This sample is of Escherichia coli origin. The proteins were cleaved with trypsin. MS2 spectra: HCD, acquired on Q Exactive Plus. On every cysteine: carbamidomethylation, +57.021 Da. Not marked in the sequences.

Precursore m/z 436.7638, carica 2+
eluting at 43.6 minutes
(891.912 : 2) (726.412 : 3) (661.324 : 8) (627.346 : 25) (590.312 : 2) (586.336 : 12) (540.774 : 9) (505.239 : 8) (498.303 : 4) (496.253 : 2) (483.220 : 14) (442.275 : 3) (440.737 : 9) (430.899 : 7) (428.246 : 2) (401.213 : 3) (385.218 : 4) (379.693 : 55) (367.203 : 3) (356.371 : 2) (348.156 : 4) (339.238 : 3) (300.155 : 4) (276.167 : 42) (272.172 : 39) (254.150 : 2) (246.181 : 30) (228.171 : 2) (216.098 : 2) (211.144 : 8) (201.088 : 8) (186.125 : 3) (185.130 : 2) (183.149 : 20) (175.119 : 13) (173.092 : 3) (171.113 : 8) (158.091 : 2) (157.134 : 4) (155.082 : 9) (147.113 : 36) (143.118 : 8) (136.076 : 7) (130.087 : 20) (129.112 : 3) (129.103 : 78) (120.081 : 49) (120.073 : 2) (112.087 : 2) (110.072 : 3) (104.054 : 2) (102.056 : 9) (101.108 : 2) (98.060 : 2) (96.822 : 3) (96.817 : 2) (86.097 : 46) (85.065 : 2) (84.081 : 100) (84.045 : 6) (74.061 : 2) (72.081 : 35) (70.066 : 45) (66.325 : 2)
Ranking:
#1 RVEIEVK [60%]
Neutral mass: 871.513 Da
Identified fragments: 84.08 = immonium K-NH3 | 129.10 = y1-H2O+ | 86.10 = immonium L/I | 147.11 = y1+ | 72.08 = immonium V | 246.18 = y2+ | 627.35 = b5+ | 130.09 = y1-NH3+ | 102.06 = immonium E | 84.05 = immonium E-H2O | 385.22 = b3+ | 498.30 = b4+ | 129.11 = a1+ | 726.41 = b6+ | 101.11 = immonium K | 228.17 = y2-H2O+ | 428.25 = precursor-NH3++ | 112.09 = immonium R-NH3